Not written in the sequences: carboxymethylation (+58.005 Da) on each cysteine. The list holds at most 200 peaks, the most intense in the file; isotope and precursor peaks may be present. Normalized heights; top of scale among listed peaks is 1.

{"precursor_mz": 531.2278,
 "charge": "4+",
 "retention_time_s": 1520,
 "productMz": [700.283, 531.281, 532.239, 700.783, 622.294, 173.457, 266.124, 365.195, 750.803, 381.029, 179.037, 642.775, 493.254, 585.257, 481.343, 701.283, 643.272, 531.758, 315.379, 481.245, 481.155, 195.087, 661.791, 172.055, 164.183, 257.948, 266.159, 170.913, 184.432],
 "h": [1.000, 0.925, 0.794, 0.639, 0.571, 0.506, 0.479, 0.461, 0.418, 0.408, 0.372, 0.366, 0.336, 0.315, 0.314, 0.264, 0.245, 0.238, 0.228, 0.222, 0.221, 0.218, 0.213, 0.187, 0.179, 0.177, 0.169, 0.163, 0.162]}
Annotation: 585.26 y10^2; 642.78 y11^2 +D; 700.28 y12^2 +D; 750.80 y13^2 +T; 195.09 b2 +GH; 266.12 b3 +A; 365.20 b4 +V; 493.25 b5 +Q; 622.29 b6 +E; 643.27 y11^2+i; 700.78 y12^2+i; 701.28 y12^2+2i
Proposed sequence: GHAVQETDDTSHQEAACHK (90%)
Molecular formula: C84H128N28O35S | Precursor error: +0.2 ppm | Backbone bonds with an ion: 8 of 18 | Source protein: Alpha-1-antiproteinase (SERPINA1, P34955) | Position in protein: 29-47

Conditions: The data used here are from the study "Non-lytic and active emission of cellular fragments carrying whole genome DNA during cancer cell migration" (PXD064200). The sample comes from Mus musculus. Digestion protease: trypsin. Which instrument? Orbitrap Fusion.